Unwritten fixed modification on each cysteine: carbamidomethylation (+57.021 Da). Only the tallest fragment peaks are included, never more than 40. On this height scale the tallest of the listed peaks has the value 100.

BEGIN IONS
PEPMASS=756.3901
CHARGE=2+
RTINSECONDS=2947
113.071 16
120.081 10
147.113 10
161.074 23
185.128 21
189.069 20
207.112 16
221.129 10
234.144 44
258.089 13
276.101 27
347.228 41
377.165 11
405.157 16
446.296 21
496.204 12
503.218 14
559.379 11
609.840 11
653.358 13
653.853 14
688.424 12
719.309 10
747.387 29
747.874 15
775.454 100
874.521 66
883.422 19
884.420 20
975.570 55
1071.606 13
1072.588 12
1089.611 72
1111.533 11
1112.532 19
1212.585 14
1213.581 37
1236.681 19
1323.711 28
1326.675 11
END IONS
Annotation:
y1 +K	147.11
y2 +S	234.14
y3 +I	347.23
y4 +V	446.30
y5 +L	559.38
y6 +E	688.42
y7 +S	775.45
y8 +V	874.52
y9 +T	975.57
y10 +N	1089.61
y11 +F	1236.68
y12 +S	1323.71
b2 +GM	189.07
b3 +S	276.10
y10-H2O	1071.61
y10-NH3	1072.59
y11-H2O 2+	609.84
y12-H2O 2+	653.36
y12-NH3 2+	653.85
b3-H2O	258.09
b4-H2O	405.16
b7-H2O	719.31
a2	161.07
parent-H2O 2+	747.39
parent-NH3 2+	747.87
imm. F	120.08
First choice: GMSFNTVSELVISK
Confidence: 0.99
PTMs: none | Elemental formula: C66H110N16O22S | Monoisotopic mass: 1510.7701 Da | Error: -3.0 ppm | Bonds covered: 12 of 13 | Observed mass: 1510.766 Da

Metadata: The fragmentation method was HCD. These are synthetic peptides, not a digest.